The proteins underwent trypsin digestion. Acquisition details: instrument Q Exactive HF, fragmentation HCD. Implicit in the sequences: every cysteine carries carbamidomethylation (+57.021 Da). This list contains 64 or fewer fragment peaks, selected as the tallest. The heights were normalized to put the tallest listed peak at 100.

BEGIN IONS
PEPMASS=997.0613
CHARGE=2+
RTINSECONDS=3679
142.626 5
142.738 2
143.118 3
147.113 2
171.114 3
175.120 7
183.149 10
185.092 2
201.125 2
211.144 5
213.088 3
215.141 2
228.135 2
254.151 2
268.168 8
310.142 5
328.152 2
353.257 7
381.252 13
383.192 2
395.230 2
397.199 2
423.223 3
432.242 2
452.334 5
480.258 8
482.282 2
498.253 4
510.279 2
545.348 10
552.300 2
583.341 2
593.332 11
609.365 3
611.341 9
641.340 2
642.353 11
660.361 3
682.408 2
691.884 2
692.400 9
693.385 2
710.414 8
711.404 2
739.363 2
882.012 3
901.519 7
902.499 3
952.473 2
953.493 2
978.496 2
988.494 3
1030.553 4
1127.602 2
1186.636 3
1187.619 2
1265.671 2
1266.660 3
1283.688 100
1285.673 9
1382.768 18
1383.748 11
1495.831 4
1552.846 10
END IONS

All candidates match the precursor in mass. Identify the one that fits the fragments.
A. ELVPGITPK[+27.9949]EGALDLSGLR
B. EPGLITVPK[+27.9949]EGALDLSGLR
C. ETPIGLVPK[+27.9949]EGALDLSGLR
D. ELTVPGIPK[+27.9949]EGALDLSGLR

Best fit: C
b and y ions with a match: 11 for A, 13 for B, 18 for C and 10 for D.

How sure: 90%
Labelled peaks: int IG-CO = 143.118 | int IG = 171.114 | y1+ = 175.120 | int PI-CO = 183.149 | int LS = 201.125 | int PI = 211.144 | b2-H2O+ = 213.088 | int PK[+27.9949] = 254.151 | int PIG = 268.168 | b3-H2O+ = 310.142 | b3+ = 328.152 | int PIGL = 381.252 | int PK[+27.9949]E = 383.192 | b4-H2O+ = 423.223 | b9++ = 482.282 | b5+ = 498.253 | y5+ = 545.348 | b6-H2O+ = 593.332 | b6+ = 611.341 | y12++ = 642.353 | y6+ = 660.361 | y13++ = 691.884 | b7-H2O+ = 692.400 | b7+ = 710.414 | y17++ = 882.012 | y9+ = 901.519 | y10+ = 1030.553 | y11+ = 1186.636 | y12-H2O+ = 1265.671 | y12-NH3+ = 1266.660 | y12+ = 1283.688 | y13+ = 1382.768 | y14+ = 1495.831 | y15+ = 1552.846